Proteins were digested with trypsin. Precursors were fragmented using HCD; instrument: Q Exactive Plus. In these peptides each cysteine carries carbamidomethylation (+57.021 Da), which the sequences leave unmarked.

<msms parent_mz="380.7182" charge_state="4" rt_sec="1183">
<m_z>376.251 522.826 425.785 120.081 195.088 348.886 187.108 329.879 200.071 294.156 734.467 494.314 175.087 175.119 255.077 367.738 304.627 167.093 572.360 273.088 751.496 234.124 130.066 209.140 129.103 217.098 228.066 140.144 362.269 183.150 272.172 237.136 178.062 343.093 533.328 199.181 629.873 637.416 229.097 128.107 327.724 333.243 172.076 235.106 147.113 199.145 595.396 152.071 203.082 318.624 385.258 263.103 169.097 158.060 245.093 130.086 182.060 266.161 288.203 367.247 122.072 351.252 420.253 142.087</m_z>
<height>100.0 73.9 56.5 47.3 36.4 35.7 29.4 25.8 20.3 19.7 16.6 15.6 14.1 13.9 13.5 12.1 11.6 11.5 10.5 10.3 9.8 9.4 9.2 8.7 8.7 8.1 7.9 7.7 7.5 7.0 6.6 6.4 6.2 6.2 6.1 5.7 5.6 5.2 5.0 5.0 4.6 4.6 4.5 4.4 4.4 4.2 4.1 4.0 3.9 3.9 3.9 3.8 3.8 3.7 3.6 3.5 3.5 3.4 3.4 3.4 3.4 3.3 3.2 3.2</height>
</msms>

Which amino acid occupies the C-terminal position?
Arginine [R].

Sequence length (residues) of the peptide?
The peptide has 13 residues.

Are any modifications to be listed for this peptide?
No, there is none to report.

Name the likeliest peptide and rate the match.
  NFDVGHVPIRLPR	high

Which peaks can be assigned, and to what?
175.119  y1
272.172  y2
385.258  y3
327.724  y5++
751.496  y6
376.251  y6++
425.785  y7++
494.314  y8++
329.879  y8+++
522.826  y9++
348.886  y9+++
572.360  y10++
629.873  y11++
420.253  y11+++
367.247  y3-H2O
637.416  y5-NH3
734.467  y6-NH3
367.738  y6-NH3++
245.093  b2-NH3
234.124  a2
167.093  int. GH-CO
195.088  int. GH
209.140  int. HV-CO
235.106  int. FD-CO
237.136  int. HV
263.103  int. FD
294.156  int. VGH
120.081  immonium F

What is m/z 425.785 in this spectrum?
The identity of the m/z 425.785 peak is y7++: the last 7 residues (VPIRLPR), charge 2+.

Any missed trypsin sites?
1, on the C-terminal side of R10.

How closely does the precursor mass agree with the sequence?
The computed m/z is 380.7178; the error is therefore +1.2 ppm.

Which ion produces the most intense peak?
You are looking at y6++ at m/z 376.251, which corresponds to the last 6 residues (PIRLPR), charge 2+.